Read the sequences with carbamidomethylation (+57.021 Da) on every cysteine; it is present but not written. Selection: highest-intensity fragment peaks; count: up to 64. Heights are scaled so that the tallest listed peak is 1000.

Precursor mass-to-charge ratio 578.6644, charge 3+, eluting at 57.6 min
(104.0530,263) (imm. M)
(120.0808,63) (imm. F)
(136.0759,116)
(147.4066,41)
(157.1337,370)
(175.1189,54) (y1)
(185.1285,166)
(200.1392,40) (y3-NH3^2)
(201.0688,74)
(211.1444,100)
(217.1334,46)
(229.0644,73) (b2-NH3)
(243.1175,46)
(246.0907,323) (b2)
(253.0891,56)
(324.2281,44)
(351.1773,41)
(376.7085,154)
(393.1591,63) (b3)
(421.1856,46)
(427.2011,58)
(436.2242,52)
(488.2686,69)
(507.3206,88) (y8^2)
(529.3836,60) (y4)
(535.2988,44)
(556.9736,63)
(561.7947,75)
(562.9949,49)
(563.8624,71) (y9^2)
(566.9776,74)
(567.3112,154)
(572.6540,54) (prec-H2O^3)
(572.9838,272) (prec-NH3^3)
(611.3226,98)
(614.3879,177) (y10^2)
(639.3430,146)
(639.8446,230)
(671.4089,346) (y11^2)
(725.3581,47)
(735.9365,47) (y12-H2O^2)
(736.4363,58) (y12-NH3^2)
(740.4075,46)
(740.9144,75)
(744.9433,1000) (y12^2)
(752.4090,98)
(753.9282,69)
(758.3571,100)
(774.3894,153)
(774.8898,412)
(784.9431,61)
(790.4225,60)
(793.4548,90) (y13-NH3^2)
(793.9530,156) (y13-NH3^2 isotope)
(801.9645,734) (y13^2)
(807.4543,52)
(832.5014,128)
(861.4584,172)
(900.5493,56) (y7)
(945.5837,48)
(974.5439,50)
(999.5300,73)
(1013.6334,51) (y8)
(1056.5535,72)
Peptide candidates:
  MNFNTILEEILIKR, probability 90%
Modified residues: none
Chemical formula: C78H132N20O22S
Calculated mass: 1732.9546 Da

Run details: Recorded for this sample: run type: standard. The fragmentation method was HCD. The sample consists of synthetic peptides.